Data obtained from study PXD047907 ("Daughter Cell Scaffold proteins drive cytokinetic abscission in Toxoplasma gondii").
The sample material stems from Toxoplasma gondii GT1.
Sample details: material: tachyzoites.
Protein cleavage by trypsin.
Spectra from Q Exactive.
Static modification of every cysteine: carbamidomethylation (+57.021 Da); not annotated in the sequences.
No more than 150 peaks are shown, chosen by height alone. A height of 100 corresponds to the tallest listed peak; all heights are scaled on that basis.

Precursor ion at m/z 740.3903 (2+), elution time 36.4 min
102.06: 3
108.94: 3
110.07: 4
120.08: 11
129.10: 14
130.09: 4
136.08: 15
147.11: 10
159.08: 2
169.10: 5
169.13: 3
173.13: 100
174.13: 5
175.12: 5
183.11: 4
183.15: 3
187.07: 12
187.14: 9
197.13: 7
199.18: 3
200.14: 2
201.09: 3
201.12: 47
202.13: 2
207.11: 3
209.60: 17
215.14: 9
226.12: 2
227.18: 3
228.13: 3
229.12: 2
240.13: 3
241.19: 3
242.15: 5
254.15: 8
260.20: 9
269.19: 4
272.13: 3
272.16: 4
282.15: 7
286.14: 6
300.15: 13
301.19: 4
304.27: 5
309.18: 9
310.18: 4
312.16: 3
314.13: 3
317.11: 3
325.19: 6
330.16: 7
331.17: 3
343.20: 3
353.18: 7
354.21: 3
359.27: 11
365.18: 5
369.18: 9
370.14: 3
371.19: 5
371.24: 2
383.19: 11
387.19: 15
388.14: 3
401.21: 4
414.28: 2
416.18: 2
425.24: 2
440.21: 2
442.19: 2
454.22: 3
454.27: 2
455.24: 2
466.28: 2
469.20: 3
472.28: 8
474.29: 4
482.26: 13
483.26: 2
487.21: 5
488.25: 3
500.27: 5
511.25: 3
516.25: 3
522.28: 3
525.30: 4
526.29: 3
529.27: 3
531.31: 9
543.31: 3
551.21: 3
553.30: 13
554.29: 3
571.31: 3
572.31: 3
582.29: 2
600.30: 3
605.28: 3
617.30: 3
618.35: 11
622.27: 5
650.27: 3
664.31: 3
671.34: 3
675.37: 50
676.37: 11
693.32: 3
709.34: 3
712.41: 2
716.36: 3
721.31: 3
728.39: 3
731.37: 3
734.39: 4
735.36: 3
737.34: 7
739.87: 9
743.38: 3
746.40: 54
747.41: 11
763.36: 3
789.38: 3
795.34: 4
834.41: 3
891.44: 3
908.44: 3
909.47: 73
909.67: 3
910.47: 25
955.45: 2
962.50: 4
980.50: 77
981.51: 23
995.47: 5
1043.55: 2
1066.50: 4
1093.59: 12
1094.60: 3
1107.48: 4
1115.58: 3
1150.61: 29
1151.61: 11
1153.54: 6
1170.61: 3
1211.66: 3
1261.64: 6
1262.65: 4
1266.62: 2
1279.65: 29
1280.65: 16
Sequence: TVEGLAYAGSGDVLK 99%
PTMs: none; Formula: C65H106N16O23; Intensity explained: 68%; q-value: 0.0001; Protein's organism: Toxoplasma gondii
What each peak is:
102.06,imm E
129.10,y1-H2O
130.09,y1-NH3
136.08,imm Y
147.11,y1
159.08,int. EG-CO
173.13,a2
174.13,a2 isotope
183.11,b2-H2O
187.07,int. EG
201.12,b2
202.13,b2 isotope
229.12,int. VE
242.15,int. GLA
260.20,y2
282.15,int. EGL-H2O
286.14,int. VEG
300.15,int. EGL
312.16,b3-H2O
317.11,int. GSGD
330.16,b3
331.17,b3 isotope
359.27,y3
369.18,b4-H2O
371.19,int. EGLA
387.19,b4
455.24,y9++
474.29,y4
482.26,b5-H2O
483.26,b5-H2O isotope
500.27,b5
531.31,y5
543.31,a6
553.30,b6-H2O
571.31,b6
618.35,y6
675.37,y7
676.37,y7 isotope
716.36,b7-H2O
728.39,y8-H2O
746.40,y8
747.41,y8 isotope
909.47,y9
910.47,y9 isotope
962.50,y10-H2O
980.50,y10
981.51,y10 isotope
1093.59,y11
1150.61,y12
1151.61,y12 isotope
1261.64,y13-H2O
1262.65,y13-H2O isotope
1279.65,y13
1280.65,y13 isotope